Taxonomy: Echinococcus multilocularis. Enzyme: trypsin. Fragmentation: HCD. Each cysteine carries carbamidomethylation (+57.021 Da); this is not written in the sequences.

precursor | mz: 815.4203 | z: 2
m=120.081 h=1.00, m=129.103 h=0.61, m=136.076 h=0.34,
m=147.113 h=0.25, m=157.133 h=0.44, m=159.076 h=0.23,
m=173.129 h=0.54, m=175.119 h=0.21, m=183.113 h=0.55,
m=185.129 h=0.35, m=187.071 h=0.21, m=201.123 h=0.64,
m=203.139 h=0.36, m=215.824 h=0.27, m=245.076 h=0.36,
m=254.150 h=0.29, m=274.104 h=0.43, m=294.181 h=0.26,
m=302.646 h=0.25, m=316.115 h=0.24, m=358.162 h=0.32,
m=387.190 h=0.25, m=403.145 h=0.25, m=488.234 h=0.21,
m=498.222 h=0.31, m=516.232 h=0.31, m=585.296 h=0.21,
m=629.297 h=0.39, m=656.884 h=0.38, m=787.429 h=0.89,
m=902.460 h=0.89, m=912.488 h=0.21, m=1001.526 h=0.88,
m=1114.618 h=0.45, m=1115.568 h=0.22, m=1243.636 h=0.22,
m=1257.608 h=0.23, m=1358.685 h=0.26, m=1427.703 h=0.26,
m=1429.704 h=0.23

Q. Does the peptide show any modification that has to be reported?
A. No modifications to list.

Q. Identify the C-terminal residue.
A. The residue is alanine (A).

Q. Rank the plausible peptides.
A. LSADELVDEREVALA
Confidence: very strong, 99%

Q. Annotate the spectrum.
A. 159.076 -> internal SA, 173.129 -> a2, 183.113 -> b2-H2O, 185.129 -> y2-H2O, 187.071 -> internal AD, 201.123 -> b2, 203.139 -> y2, 245.076 -> internal DE, 254.150 -> b3-H2O, 274.104 -> internal SAD, 316.115 -> internal ADE, 358.162 -> internal DEL, 387.190 -> b4, 403.145 -> internal SADE, 488.234 -> a5, 498.222 -> b5-H2O, 516.232 -> b5, 629.297 -> b11^2, 787.429 -> y7, 902.460 -> y8, 1001.526 -> y9, 1114.618 -> y10, 1243.636 -> y11, 1257.608 -> b11, 1358.685 -> y12, 1427.703 -> b13, 1429.704 -> y13

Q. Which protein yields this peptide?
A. Malate dehydrogenase, cytoplasmic (EmuJ_000417100, A0A068Y451), residues 315 to 329.